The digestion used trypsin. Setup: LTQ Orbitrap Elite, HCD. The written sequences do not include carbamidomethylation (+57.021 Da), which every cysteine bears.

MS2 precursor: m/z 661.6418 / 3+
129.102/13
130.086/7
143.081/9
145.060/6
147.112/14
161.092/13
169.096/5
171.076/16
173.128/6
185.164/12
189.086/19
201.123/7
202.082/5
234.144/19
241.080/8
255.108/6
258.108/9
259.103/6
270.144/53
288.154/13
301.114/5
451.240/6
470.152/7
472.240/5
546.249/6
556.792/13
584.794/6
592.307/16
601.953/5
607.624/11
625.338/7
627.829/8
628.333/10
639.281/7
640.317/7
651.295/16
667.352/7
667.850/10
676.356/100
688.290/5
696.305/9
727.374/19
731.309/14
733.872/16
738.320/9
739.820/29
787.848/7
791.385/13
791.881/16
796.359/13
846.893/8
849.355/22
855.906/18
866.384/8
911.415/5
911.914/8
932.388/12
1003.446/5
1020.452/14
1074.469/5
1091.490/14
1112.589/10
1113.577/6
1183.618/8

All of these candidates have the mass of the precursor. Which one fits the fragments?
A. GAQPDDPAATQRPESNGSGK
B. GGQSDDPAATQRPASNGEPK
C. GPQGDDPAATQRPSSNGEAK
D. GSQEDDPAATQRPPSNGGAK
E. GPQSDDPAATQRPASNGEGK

Choice D (GSQEDDPAATQRPPSNGGAK). b and y ions with a match: 2 for A, 2 for B, 2 for C, 12 for D and 1 for E.

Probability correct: 0.99
Fragment annotation:
- 676.356: y_14^2+
- 727.374: y_8
- 855.906: y_17^2+
- 733.872: y_15^2+
- 592.307: y_12^2+
- 791.881: y_16^2+ isotope
- 147.112: y_1
- 791.385: y_16^2+
- 556.792: y_11^2+
- 129.102: y_1-H2O
- 1112.589: y_11
- 667.850: y_14-NH3^2+
- 628.333: y_13^2+ isotope
- 1183.618: y_12
- 627.829: y_13^2+
- 911.914: y_18-NH3^2+ isotope
- 846.893: y_17-H2O^2+
- 625.338: int. PAATQR
- 130.086: y_1-NH3
- 667.352: y_14-H2O^2+
- 201.123: y_2-NH3
- 259.103: int. SNG
- 255.108: b_3-H2O
- 145.060: b_2
- 911.415: y_18-NH3^2+